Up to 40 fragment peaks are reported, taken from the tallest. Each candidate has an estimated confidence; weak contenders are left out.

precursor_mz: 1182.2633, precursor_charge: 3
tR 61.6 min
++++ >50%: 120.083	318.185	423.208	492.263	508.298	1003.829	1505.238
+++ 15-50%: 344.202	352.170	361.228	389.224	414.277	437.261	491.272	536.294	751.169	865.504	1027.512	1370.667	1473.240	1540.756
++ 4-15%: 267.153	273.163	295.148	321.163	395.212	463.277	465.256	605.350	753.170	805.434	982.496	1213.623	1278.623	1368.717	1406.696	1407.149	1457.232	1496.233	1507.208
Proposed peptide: LGFFAPTAGQEASQLASHFAM[Oxidation]EKEDFLLPGYR, probability 60%
Ions assigned:
m/z 1505.238: y27 2+
m/z 423.208: internal GFFA
m/z 120.083: imm F
m/z 492.263: y4
m/z 508.298: a5
m/z 318.185: b3
m/z 536.294: b5
m/z 352.170: internal GFF
m/z 1473.240: y27-CH4SO 2+
m/z 1370.667: y24 2+
m/z 437.261: a4
m/z 865.504: y7
m/z 1540.756: y28 2+
m/z 605.350: y5
m/z 465.256: b4
m/z 395.212: y3
m/z 805.434: b8
m/z 295.148: internal FF
m/z 267.153: internal FF-CO
m/z 1496.233: y27-H2O 2+
m/z 321.163: y2-NH3

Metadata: Conditions of this sample: material: bacterial cells; medium: meat simulation medium; time: exponential growth phase. Peptides were produced with trypsin as the protease. Setup: Q Exactive HF-X, HCD.